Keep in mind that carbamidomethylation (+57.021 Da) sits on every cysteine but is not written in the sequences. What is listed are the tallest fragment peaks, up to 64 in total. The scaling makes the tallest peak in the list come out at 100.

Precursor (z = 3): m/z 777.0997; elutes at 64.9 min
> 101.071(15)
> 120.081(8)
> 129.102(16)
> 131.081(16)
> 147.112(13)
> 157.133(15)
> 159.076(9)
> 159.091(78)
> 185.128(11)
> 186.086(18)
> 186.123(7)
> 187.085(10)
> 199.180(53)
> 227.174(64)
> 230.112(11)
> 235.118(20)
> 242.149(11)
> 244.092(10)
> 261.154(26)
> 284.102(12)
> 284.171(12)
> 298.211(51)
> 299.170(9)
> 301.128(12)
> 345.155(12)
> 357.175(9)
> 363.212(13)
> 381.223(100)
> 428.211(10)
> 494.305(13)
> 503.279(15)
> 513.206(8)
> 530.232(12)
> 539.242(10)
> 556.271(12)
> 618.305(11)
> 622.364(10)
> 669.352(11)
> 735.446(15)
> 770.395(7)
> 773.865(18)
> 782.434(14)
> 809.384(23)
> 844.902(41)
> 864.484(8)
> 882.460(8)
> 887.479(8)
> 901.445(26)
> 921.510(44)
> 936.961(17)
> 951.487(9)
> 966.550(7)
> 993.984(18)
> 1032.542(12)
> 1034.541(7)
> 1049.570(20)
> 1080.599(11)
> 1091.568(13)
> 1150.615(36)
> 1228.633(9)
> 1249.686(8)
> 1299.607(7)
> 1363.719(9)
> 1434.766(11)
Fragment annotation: 147.112 is y1 +K, 284.171 is y2 +H, 381.223 is y3 +P, 494.305 is y4 +I, 622.364 is y5 +Q, 735.446 is y6 +I, 864.484 is y7 +E, 921.510 is y8 +G, 1049.570 is y9 +Q, 1150.615 is y10 +T, 1249.686 is y11 +V, 1363.719 is y12 +N, 1434.766 is y13 +A, 227.174 is b2 +IL, 298.211 is b3 +A, 782.434 is b7, 966.550 is b9 +LA, 1080.599 is b10 +N, 129.102 is y1-H2O, 363.212 is y3-H2O, 1032.542 is y9-NH3, 951.487 is y17-NH3^2, 199.180 is a2, 157.133 is int LA-CO, 185.128 is int LA, 186.086 is int AN, 230.112 is int TQ, 235.118 is int PH, 242.149 is int IQ, 244.092 is int NE, 299.170 is int LAN, 357.175 is int NEL, 428.211 is int NELA, 101.071 is immonium Q
Proposed sequence: ILAIQNELANVTQGEIQIPHK, very strong, 99%
PTMs: none
Calculated mass: 2328.2801 Da
Mass error: -1.2 ppm
Explained intensity: 59%
Protein match: Vigilin-like (LOC116290901, A0A6P8HFY0)
Location: 656-676
Neutral mass: 2328.277 Da
Stretches of unproven order: I4-E7

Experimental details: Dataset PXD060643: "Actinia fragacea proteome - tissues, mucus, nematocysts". The material is from Actinia fragacea. The sample: extract: SDT buffer protein extract, trypsin digest. Digest: trypsin. Spectra were recorded on Q Exactive HF using HCD fragmentation.